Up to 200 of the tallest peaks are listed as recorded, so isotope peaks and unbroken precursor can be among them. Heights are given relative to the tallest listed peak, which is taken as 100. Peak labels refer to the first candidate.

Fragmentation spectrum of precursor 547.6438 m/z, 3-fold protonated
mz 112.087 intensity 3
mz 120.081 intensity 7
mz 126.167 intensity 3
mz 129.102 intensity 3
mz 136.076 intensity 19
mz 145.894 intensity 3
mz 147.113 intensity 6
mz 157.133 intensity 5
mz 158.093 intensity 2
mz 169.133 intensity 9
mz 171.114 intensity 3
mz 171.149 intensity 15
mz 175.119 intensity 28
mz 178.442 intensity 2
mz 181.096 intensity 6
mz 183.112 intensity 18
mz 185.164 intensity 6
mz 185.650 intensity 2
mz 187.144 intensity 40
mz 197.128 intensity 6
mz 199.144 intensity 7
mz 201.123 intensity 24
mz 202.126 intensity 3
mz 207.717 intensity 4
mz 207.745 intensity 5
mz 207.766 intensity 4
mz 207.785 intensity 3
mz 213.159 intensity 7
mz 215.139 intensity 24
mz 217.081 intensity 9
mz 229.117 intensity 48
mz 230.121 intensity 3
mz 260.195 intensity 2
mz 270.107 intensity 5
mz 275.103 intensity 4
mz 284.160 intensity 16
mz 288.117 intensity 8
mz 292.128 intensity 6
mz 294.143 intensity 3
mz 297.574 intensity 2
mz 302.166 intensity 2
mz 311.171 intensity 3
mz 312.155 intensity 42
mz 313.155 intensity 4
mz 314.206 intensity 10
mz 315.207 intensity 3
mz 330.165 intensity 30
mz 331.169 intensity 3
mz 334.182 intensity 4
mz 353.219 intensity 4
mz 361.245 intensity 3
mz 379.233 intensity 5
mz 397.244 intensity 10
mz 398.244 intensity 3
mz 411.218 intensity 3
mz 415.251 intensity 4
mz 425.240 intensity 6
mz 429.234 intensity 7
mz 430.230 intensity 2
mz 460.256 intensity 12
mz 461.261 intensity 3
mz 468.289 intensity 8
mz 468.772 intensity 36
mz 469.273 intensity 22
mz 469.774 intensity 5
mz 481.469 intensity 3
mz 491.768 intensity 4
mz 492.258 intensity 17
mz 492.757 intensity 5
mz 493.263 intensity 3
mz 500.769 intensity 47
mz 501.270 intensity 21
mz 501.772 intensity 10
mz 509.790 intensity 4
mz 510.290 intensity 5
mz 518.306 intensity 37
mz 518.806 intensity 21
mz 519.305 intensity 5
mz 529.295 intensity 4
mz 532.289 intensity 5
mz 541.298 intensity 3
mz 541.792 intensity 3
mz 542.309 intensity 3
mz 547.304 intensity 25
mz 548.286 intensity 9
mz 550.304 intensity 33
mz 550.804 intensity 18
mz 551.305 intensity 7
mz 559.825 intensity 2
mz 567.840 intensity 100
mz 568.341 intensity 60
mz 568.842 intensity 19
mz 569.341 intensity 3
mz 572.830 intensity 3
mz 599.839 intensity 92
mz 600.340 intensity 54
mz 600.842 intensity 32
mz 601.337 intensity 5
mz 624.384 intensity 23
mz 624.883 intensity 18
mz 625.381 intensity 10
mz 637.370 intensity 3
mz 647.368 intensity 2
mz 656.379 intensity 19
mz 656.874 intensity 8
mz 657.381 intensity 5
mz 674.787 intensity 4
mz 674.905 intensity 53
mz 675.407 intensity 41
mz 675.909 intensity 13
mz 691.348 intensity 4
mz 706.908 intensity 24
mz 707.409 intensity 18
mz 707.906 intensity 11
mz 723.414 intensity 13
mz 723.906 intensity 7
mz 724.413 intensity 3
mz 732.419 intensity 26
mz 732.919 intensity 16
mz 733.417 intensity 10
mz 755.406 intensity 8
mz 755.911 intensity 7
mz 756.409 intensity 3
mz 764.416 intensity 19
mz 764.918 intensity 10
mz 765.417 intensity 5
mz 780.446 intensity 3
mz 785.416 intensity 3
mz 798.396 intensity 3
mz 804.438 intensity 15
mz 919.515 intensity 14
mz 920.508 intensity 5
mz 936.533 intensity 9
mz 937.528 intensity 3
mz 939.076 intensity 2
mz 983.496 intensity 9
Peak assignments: 175.119 y1, 532.289 y4, 500.769 y8 2+, 550.304 y9 2+, 599.839 y10 2+, 656.379 y11 2+, 706.908 y12 2+, 764.416 y13 2+, 229.117 b2, 330.165 b3, 158.093 y1-NH3, 468.289 y4-CH4SO, 936.533 y8-CH4SO, 983.496 y8-NH3, 468.772 y8-CH4SO 2+, 491.768 y8-H2O 2+, 492.258 y8-NH3 2+, 518.306 y9-CH4SO 2+, 541.298 y9-H2O 2+, 541.792 y9-NH3 2+, 567.840 y10-CH4SO 2+, 624.384 y11-CH4SO 2+, 647.368 y11-H2O 2+, 674.905 y12-CH4SO 2+, 732.419 y13-CH4SO 2+, 755.406 y13-H2O 2+, 312.155 b3-H2O, 425.240 b4-H2O, 201.123 a2, 302.166 a3, 169.133 internal-VP-CO, 171.149 internal-VV-CO, 185.164 internal-IV-CO, 187.144 internal-TI-CO, 197.128 internal-VP, 199.144 internal-VV, 213.159 internal-IV, 215.139 internal-TI, 217.081 internal-DT, 314.206 internal-TIV, 397.244 internal-VVPT, 429.234 internal-DTIV, 112.087 imm R-NH3, 202.126 a2 13C, 230.121 b2 13C, 313.155 b3-H2O 13C, 315.207 internal-TIV 13C, 331.169 b3 13C, 398.244 internal-VVPT 13C, 469.273 y8-CH4SO 2+ 13C, 469.774 y8-CH4SO 2+ 13C2, 492.757 y8-NH3 2+ 13C, 493.263 y8-NH3 2+ 13C2, 501.270 y8 2+ 13C, 501.772 y8 2+ 13C2, 518.806 y9-CH4SO 2+ 13C, 519.305 y9-CH4SO 2+ 13C2, 550.804 y9 2+ 13C, 551.305 y9 2+ 13C2, 568.341 y10-CH4SO 2+ 13C, 568.842 y10-CH4SO 2+ 13C2, 569.341 y10-CH4SO 2+ 13C3, 600.340 y10 2+ 13C, 600.842 y10 2+ 13C2, 624.883 y11-CH4SO 2+ 13C, 625.381 y11-CH4SO 2+ 13C2, 656.874 y11 2+ 13C, 657.381 y11 2+ 13C2, 675.407 y12-CH4SO 2+ 13C, 675.909 y12-CH4SO 2+ 13C2, 707.409 y12 2+ 13C, 707.906 y12 2+ 13C2, 732.919 y13-CH4SO 2+ 13C, 733.417 y13-CH4SO 2+ 13C2, 755.911 y13-H2O 2+ 13C, 756.409 y13-H2O 2+ 13C2, 764.918 y13 2+ 13C, 765.417 y13 2+ 13C2, 937.528 y8-CH4SO 13C
Peptide: LDTIVVPTNRPM[Oxidation]IR (secure, 99%)
Modified residues: oxidation on M12
Chemical formula: C71H125N21O21S
Bonds covered: 8 of 13
Precursor neutral mass: 1639.910 Da
Residues the ladder does not order: P7-R10, P11-I13

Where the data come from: The sample was digested using trypsin. MS2 spectra: HCD, acquired on Q Exactive.